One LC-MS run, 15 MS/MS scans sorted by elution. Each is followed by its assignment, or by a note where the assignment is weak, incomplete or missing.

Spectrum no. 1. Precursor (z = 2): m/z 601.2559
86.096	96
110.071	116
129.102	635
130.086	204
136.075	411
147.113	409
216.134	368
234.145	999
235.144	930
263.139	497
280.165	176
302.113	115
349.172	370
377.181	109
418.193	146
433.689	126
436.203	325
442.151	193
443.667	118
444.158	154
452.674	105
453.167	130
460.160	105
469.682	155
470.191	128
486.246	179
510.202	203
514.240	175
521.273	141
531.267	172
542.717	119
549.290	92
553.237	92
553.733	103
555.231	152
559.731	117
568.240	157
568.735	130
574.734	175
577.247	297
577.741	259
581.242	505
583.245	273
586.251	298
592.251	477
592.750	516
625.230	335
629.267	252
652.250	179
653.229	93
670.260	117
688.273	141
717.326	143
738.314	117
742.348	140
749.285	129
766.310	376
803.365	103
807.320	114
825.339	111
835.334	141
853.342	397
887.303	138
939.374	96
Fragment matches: 147.113 y1, 234.145 y2, 349.172 y3, 436.203 y4, 549.290 y5, 688.273 y6, 825.339 y7, 939.374 y8, 470.191 y8^2, 263.139 b2, 377.181 b3, 514.240 b4, 653.229 b5, 766.310 b6, 853.342 b7, 129.102 y1-18, 130.086 y1-17, 216.134 y2-18, 418.193 y4-18, 670.260 y6-18, 807.320 y7-18, 542.717 y9-18^2, 749.285 b6-17, 835.334 b7-18, 235.144 a2, 486.246 a4, 625.230 a5, 738.314 a6, 592.251 precursor-18^2, 592.750 precursor-17^2, 86.096 immonium L/I, 110.071 immonium H, 136.075 immonium Y
Peptide candidates: {"VYNHDLSDSK, carrying an aluminium ion in place of three protons (+23.958 Da) at an undetermined site": "90%"}
Observed mass: 1200.497 Da

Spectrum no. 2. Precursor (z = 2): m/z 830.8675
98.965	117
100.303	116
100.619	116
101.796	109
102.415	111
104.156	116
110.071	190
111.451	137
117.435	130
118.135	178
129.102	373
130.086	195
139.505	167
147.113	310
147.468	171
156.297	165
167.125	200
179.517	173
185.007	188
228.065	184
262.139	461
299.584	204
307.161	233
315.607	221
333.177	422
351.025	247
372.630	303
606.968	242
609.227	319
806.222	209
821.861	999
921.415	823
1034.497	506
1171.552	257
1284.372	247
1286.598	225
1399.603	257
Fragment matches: 147.113 y1, 262.139 y2, 333.177 y3, 921.415 y8, 1034.497 y9, 1171.552 y10, 1399.603 b13, 129.102 y1-18, 130.086 y1-17, 609.227 b6-18, 821.861 precursor-18^2, 110.071 immonium H
Peptide candidates: {"EGSTDHLSETQE[Methyl]ADK": "45%", "EGSTDHLSE[Methyl]TQEADK": "45%", "something else": "10%"}
The fragments leave the site open.
Observed mass: 1659.720 Da

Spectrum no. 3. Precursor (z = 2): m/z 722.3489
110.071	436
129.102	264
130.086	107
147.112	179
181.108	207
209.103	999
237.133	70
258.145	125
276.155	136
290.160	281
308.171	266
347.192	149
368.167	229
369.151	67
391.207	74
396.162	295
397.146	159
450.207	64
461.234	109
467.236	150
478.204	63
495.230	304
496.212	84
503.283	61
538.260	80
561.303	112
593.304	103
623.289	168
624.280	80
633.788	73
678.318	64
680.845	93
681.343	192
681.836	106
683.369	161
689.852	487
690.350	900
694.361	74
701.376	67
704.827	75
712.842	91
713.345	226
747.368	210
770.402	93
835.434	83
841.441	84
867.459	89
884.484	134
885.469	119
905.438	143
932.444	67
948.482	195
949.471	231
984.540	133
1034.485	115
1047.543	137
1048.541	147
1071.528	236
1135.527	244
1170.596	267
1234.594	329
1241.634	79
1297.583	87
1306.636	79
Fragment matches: 147.112 y1, 276.155 y2, 347.192 y3, 949.471 y8, 1048.541 y9, 593.304 y10^2, 396.162 b4, 495.230 b5, 623.289 b6, 835.434 b8, 1297.583 b12, 129.102 y1-18, 130.086 y1-17, 258.145 y2-18, 885.469 y8-64, 932.444 y8-17, 984.540 y9-64, 561.303 y10-64^2, 478.204 b5-17, 368.167 a4, 467.236 a5, 690.350 precursor-64^2, 713.345 precursor-18^2, 110.071 immonium H
Peptide candidates: {"SGNHVQVIM[Oxidation]N[Deamidated]AEK": "90%"}
Theoretical neutral mass: 1442.6824 Da | Observed mass: 1442.683 Da | Order taken from the database: S1-N3, V7-I8, M9-N10

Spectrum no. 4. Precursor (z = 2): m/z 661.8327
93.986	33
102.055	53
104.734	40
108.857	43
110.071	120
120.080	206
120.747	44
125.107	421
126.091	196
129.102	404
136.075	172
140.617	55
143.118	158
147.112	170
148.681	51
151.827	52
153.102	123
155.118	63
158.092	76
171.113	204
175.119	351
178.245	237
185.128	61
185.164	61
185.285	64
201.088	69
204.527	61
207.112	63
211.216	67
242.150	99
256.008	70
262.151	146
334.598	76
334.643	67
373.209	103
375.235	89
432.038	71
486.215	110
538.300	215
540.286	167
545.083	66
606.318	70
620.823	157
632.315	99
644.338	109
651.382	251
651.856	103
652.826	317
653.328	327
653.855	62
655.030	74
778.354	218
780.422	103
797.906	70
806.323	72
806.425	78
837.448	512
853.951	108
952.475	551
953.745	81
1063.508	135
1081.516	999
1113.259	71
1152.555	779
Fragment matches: 175.119 y1, 262.151 y2, 375.235 y3, 538.300 y4, 651.382 y5, 780.422 y6, 837.448 y7, 952.475 y8, 1081.516 y9, 1152.555 y10, 171.113 b1, 242.150 b2, 486.215 b4, 158.092 y1-17, 1063.508 y9-18, 143.118 a1, 652.826 precursor-18^2, 201.088 int(AE), 102.055 immonium E, 136.075 immonium Y, 653.328 precursor-18^2+i
Peptide candidates: {"[Acetyl]-KAEDGELYISR": "90%"}
Theoretical neutral mass: 1321.6514 Da | Observed mass: 1321.651 Da | Order taken from the database: none

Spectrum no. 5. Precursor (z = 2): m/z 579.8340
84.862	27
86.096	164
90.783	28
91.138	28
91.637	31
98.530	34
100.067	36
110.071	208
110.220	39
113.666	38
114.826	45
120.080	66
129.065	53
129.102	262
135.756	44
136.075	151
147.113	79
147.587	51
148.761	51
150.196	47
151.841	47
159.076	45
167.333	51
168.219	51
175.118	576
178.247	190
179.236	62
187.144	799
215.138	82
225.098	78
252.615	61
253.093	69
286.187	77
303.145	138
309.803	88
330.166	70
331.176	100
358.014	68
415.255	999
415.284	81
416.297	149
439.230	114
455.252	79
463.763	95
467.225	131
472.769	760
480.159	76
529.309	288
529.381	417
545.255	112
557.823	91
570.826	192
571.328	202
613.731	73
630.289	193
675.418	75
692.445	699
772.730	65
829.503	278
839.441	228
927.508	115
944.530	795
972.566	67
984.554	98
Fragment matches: 175.118 y1, 416.297 y3, 529.381 y4, 692.445 y5, 829.503 y6, 415.255 y6^2, 944.530 y7, 472.769 y7^2, 529.309 y8^2, 215.138 b2, 330.166 b3, 467.225 b4, 630.289 b5, 984.554 b8, 675.418 y5-17, 927.508 y7-17, 463.763 y7-18^2, 187.144 a2, 439.230 a4, 570.826 precursor-18^2, 225.098 int(DH-28), 253.093 int(DH), 86.096 immonium L/I, 110.071 immonium H, 136.075 immonium Y, 571.328 precursor-18^2+i
Peptide candidates: {"TLDHYLVK[Methyl]R": "75%", "something else": "25%"}
Observed mass: 1157.653 Da

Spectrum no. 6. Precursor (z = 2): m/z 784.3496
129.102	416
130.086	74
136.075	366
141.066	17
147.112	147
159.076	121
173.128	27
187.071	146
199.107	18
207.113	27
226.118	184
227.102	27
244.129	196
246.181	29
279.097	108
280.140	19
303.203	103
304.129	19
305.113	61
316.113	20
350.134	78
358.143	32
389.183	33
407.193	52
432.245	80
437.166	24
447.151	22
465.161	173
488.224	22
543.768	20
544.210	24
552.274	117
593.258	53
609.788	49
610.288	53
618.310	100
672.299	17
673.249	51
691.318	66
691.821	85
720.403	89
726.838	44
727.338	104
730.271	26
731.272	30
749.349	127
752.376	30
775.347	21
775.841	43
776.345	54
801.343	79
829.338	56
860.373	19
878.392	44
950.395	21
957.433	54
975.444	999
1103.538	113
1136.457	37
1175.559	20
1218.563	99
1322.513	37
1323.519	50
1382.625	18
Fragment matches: 147.112 y1, 246.181 y2, 303.203 y3, 432.245 y4, 618.310 y6, 749.349 y7, 878.392 y8, 975.444 y9, 488.224 y9^2, 1103.538 y10, 552.274 y10^2, 1218.563 y11, 609.788 y11^2, 691.318 y12^2, 726.838 y13^2, 187.071 b2, 350.134 b3, 465.161 b4, 593.258 b5, 950.395 b8, 1136.457 b10, 1322.513 b12, 129.102 y1-18, 130.086 y1-17, 860.373 y8-18, 957.433 y9-18, 447.151 b4-18, 672.299 b6-18, 801.343 b7-18, 159.076 a2, 437.166 a4, 775.347 precursor-18^2, 775.841 precursor-17^2, 199.107 int(PE-28), 227.102 int(PE), 244.129 int(DK), 279.097 int(YD), 316.113 int(GEE), 358.143 int(PEM), 407.193 int(YDK), 544.210 int(PEMGE), 673.249 int(PEMGEE), 136.075 immonium Y, 610.288 y11^2+i, 691.821 y12^2+i, 776.345 precursor-17^2+i, 1323.519 b12+i
Peptide candidates: {"N[Deamidated]AYDKPEMGEEGVK": "99%"}
Theoretical neutral mass: 1566.6872 Da | Observed mass: 1566.685 Da | Order taken from the database: G9-E10

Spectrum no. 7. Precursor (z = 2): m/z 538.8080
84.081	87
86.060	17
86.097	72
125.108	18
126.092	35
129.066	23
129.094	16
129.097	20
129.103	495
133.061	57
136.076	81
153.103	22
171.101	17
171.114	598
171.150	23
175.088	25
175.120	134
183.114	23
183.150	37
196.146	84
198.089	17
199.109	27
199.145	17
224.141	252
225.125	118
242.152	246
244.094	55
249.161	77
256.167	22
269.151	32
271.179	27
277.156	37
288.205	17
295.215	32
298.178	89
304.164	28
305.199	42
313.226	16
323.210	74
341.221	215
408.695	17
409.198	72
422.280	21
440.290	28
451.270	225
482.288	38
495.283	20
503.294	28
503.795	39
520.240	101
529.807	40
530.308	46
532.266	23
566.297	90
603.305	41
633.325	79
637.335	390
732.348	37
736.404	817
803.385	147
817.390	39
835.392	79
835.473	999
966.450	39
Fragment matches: 175.120 y1, 288.205 y2, 451.270 y3, 566.297 y4, 637.335 y5, 736.404 y6, 835.473 y7, 482.288 y8^2, 242.152 b2, 341.221 b3, 440.290 b4, 256.167 b5^2, 271.179 y2-17, 224.141 b2-18, 225.125 b2-17, 323.210 b3-18, 422.280 b4-18, 86.060 a1, 313.226 a3, 529.807 precursor-18^2, 171.114 int(VA), 171.150 int(VV-28), 199.145 int(VV), 249.161 int(YL-28), 277.156 int(YL), 84.081 immonium K-17, 86.097 immonium L/I, 136.076 immonium Y, 530.308 precursor-18^2+i
Peptide candidates: {"[Acetyl]-AKVVADYLR": "75%", "AK[Acetyl]VVADYLR": "5%", "something else": "20%"}
The fragments leave the site open.
Observed mass: 1075.601 Da

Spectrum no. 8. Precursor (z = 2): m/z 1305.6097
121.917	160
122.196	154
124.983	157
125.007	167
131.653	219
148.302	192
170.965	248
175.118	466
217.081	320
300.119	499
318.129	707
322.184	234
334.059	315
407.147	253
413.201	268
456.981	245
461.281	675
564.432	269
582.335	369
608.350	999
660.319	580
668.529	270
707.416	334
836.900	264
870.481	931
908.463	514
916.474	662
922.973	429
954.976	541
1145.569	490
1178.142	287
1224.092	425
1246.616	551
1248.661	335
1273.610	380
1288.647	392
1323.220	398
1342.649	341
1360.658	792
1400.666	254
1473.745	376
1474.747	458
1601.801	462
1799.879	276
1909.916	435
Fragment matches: 175.118 y1, 461.281 y4, 608.350 y5, 707.416 y6, 870.481 y7, 1145.569 y9, 1246.616 y10, 1360.658 y11, 1473.745 y12, 1601.801 y13, 217.081 b2, 318.129 b3, 1342.649 y11-18, 300.119 b3-18, 413.201 b4-18, 1273.610 precursor-64^2, 1474.747 y12+i
Peptide candidates: {"SETISTQDM[Oxidation]QLNTGW[Dioxidation]YVFGTKR": "90%"}
Theoretical neutral mass: 2609.2068 Da | Observed mass: 2609.205 Da | Order taken from the database: S1-E2, I4-M9, G14-W15, G19-K21

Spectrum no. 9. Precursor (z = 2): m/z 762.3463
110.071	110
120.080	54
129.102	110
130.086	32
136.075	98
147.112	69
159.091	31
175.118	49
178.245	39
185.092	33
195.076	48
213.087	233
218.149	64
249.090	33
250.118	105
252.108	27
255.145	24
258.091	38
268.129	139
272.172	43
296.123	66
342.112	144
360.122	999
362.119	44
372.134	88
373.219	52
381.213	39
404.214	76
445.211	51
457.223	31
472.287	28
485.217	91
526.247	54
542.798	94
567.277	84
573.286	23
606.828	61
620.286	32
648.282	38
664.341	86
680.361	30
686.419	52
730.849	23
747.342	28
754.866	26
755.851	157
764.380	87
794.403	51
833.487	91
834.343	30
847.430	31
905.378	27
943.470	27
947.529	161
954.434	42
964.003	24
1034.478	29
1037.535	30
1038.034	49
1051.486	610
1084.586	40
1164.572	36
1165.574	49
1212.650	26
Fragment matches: 147.112 y1, 218.149 y2, 404.214 y4, 567.277 y5, 680.361 y6, 794.403 y7, 954.434 y8, 1051.486 y9, 526.247 y9^2, 1164.572 y10, 213.087 b2, 360.122 b3, 129.102 y1-18, 130.086 y1-17, 195.076 b2-18, 296.123 b3-64, 342.112 b3-18, 185.092 a2, 258.091 int(PC[Carbamidomethyl]), 372.134 int(PC[Carbamidomethyl]N), 485.217 int(IPC[Carbamidomethyl]N), 648.282 int(PC[Carbamidomethyl]NLY), 136.075 immonium Y, 1165.574 y10+i
Peptide candidates: {"[Delta:H(2)C(2)]-EGM[Oxidation]IPC[Carbamidomethyl]NLYGEAK": "85%", "something else": "15%"}
Theoretical neutral mass: 1522.6796 Da | Observed mass: 1522.678 Da | Order taken from the database: E1-G2, G10-E11

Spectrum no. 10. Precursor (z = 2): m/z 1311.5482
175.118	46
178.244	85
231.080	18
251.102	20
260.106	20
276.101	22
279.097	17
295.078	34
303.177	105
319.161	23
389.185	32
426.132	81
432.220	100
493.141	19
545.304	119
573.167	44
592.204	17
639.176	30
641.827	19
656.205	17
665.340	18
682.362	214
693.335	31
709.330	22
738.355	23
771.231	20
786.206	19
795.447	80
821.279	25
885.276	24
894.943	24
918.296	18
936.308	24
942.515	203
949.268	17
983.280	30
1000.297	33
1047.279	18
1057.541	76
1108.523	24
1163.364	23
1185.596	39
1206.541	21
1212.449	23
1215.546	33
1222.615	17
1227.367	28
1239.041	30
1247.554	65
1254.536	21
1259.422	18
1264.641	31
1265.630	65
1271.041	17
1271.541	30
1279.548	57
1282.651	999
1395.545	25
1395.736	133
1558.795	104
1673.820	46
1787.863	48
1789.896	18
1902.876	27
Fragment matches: 175.118 y1, 303.177 y2, 432.220 y3, 545.304 y4, 682.362 y5, 795.447 y6, 942.515 y7, 1057.541 y8, 1185.596 y9, 1282.651 y10, 641.827 y10^2, 1395.736 y11, 1558.795 y12, 1673.820 y13, 1787.863 y14, 279.097 b2, 426.132 b3, 949.268 b7, 1227.367 b9, 665.340 y5-17, 1264.641 y10-18, 1265.630 y10-17, 656.205 b5-64, 771.231 b6-64, 885.276 b7-64, 1000.297 b8-64, 1047.279 b8-17, 1163.364 b9-64, 251.102 a2, 1279.548 precursor-64^2, 295.078 int(MM[Dioxidation]), 738.355 int(PQDFLH)
Peptide candidates: {"DYM[Oxidation]MM[Dioxidation]DNDYLPQDFLHLEQR": "30%", "DYM[Oxidation]M[Dioxidation]MDNDYLPQDFLHLEQR": "30%", "DYMM[Dioxidation]M[Oxidation]DNDYLPQDFLHLEQR": "25%"}
The fragments leave the site open.
Observed mass: 2621.082 Da

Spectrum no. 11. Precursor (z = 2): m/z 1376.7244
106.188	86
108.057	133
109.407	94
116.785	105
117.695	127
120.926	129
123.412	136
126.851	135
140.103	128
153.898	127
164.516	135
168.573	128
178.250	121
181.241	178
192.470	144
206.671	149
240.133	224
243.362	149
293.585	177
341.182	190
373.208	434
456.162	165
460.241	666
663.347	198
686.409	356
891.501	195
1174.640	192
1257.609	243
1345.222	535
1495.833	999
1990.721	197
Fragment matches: 373.208 y3, 460.241 y4, 686.409 y6, 1495.833 y14, 240.133 b2, 341.182 b3, 1257.609 b12, 663.347 b7-18
Peptide candidates: {"[Delta:H(2)C(2)]-VNTPGSVSDM[Oxidation]KVPENGVLTVLISPEK": "30%", "something else": "70%"}
Observed mass: 2751.434 Da

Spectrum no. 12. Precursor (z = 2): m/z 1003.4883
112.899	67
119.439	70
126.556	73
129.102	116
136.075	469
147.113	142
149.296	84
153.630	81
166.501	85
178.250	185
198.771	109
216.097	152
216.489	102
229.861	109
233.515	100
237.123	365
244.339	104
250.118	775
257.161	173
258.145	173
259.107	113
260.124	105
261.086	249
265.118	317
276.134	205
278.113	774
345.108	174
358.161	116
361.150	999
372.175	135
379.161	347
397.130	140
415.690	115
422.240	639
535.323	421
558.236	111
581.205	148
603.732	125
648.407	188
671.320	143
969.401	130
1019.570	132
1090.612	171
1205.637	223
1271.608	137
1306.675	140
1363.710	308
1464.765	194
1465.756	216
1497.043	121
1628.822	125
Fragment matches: none made
Peptide candidates: not identified
Observed mass: 2004.962 Da

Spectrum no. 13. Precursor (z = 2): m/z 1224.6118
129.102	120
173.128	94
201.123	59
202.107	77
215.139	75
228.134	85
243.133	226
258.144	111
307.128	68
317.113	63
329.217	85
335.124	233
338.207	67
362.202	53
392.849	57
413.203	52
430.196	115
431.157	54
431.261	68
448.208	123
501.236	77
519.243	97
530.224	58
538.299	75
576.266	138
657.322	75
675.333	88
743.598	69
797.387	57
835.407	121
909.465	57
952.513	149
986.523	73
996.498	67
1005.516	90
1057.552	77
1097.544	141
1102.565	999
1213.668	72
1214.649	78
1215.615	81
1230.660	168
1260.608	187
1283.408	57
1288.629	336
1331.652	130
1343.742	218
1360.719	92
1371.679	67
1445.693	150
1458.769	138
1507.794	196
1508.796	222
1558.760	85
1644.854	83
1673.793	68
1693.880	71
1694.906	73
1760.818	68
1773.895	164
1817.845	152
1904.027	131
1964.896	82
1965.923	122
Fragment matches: 835.407 y8, 1005.516 y10, 1102.565 y11, 1230.660 y12, 1343.742 y13, 1458.769 y14, 1644.854 y15, 1773.895 y16, 1057.552 y20^2, 335.124 b2, 448.208 b3, 519.243 b4, 576.266 b5, 675.333 b6, 317.113 b2-18, 430.196 b3-18, 501.236 b4-18, 657.322 b6-18, 307.128 a2, 1215.615 precursor-18^2, 173.128 int(TV-28), 201.123 int(TV), 215.139 int(IT), 228.134 int(AGV), 431.157 int(EWD), 530.224 int(VEWD)
Peptide candidates: {"[Acetyl]-EYLAGVEWDIKPGITVSMGGQR": "85%", "something else": "15%"}
Theoretical neutral mass: 2447.2155 Da | Observed mass: 2447.209 Da | Order taken from the database: E1-Y2, G13-I14, T15-R22

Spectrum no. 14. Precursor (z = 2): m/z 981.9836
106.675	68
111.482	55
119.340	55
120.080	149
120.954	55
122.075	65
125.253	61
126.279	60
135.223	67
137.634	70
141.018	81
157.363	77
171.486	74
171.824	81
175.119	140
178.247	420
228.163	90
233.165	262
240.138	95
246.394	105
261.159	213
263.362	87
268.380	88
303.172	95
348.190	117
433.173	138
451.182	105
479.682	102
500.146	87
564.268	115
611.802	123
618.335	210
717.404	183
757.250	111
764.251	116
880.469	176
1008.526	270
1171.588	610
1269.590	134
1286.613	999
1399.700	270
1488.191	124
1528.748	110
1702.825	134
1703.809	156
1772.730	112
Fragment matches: 175.119 y1, 618.335 y5, 717.404 y6, 880.469 y7, 1008.526 y8, 1171.588 y9, 1286.613 y10, 1399.700 y11, 1528.748 y12, 261.159 b2, 348.190 b3, 564.268 b5, 1269.590 y10-17, 233.165 a2, 451.182 int(FSSE), 120.080 immonium F
Peptide candidates: {"IFSSEIN[Deamidated]YQYVGSWLR": "99%"}
Theoretical neutral mass: 1961.9523 Da | Observed mass: 1961.953 Da | Order taken from the database: I1-F2, G12-L15

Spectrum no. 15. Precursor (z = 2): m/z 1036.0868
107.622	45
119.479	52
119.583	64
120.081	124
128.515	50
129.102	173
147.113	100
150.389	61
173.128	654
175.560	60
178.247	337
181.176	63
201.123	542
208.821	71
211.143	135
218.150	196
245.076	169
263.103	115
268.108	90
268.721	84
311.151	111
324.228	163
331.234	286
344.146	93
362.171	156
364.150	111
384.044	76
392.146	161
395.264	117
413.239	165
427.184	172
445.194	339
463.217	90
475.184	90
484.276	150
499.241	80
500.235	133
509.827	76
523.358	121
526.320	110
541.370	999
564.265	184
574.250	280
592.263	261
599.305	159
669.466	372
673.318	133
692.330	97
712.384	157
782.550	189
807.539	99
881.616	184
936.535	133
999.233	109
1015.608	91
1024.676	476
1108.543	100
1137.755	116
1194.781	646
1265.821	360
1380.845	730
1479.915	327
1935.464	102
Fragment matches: 147.113 y1, 218.150 y2, 331.234 y3, 541.370 y5, 669.466 y6, 782.550 y7, 881.616 y8, 1024.676 y9, 1137.755 y10, 1194.781 y11, 1265.821 y12, 1380.845 y13, 1479.915 y14, 201.123 b2, 445.194 b4, 592.263 b5, 129.102 y1-18, 427.184 b4-18, 574.250 b5-18, 673.318 b6-18, 173.128 a2, 564.265 a5, 211.143 int(PI), 245.076 int(ED), 263.103 int(DF), 324.228 int(PII), 344.146 int(VED), 362.171 int(DFV), 392.146 int(EDF), 395.264 int(PIIA), 413.239 int(GIE[Methyl]V), 120.081 immonium F
Peptide candidates: {"TVEDFVDAGIE[Methyl]VLKPIIAK": "90%"}
Theoretical neutral mass: 2070.1613 Da | Observed mass: 2070.159 Da | Order taken from the database: T1-V2, E3-D4, P15-I16

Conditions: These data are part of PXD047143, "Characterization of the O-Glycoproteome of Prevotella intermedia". Sample from Prevotella intermedia ATCC 25611 = DSM 20706. The enzyme used for digestion was trypsin. Which instrument? Orbitrap Fusion Lumos.